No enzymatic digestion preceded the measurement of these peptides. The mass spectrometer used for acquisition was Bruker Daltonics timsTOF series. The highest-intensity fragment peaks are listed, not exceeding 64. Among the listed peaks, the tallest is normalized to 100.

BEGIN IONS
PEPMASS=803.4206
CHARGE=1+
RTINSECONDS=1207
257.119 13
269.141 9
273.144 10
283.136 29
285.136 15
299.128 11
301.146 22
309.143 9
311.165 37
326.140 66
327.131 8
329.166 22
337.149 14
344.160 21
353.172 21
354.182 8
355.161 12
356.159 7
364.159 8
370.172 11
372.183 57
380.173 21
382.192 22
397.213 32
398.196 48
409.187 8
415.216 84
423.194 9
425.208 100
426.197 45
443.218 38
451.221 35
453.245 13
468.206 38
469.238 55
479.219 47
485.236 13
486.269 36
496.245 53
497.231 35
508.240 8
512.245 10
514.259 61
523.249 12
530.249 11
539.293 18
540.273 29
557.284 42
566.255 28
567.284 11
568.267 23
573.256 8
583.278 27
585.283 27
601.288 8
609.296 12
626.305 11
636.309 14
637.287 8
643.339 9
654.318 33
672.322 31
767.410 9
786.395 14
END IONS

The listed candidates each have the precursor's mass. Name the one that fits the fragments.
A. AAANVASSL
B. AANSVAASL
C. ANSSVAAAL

It is B, AANSVAASL. Per candidate, the matched b and y ions number 2 for A, 6 for B and 3 for C.

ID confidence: 90%
Other candidates: SQQVAASL (confidence 5%)
Assignments, assuming the first: 257.119 (b3) | 283.136 (int. NSV-H2O) | 301.146 (int. NSV) | 326.140 (b4-H2O) | 327.131 (b4-NH3) | 344.160 (b4) | 372.183 (int. ANSV) | 425.208 (b5-H2O) | 426.197 (b5-NH3) | 443.218 (b5) | 496.245 (b6-H2O) | 497.231 (b6-NH3) | 514.259 (b6) | 567.284 (b7-H2O) | 568.267 (b7-NH3) | 585.283 (b7) | 643.339 (y7-H2O) | 654.318 (b8-H2O) | 672.322 (b8) | 786.395 (parent-NH3)